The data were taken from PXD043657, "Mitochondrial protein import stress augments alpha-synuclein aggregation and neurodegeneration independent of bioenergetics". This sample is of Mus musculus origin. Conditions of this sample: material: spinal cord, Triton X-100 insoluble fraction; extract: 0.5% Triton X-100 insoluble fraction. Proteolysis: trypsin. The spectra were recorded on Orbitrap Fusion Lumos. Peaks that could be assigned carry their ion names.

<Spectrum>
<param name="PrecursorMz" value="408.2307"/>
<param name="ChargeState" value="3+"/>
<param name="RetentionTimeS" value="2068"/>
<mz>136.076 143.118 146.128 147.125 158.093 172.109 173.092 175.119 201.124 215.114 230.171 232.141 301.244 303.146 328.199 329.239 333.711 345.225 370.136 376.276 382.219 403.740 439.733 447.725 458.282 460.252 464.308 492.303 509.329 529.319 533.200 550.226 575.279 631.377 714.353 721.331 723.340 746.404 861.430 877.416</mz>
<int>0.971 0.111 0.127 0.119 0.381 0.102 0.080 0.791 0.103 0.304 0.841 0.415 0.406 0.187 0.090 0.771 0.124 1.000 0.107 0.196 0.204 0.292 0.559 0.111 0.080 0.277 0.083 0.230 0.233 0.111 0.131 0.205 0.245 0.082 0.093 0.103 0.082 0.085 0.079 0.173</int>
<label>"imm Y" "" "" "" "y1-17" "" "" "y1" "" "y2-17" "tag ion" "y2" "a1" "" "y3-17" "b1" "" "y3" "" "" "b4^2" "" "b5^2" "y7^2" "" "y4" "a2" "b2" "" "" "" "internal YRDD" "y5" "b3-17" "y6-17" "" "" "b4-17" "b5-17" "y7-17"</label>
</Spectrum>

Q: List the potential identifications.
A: (+229.16)-VYRDDIGR - very high

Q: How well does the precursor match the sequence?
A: m/z calculated: 408.2296. Resulting error: +2.8 ppm.

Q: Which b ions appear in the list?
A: b1, b2, b4 and b5.

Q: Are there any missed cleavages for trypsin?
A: No cut occurred after R3, so the count is 1.

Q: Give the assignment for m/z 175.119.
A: Assignment for m/z 175.119: y1, i.e. the last residue (R), charge 1+.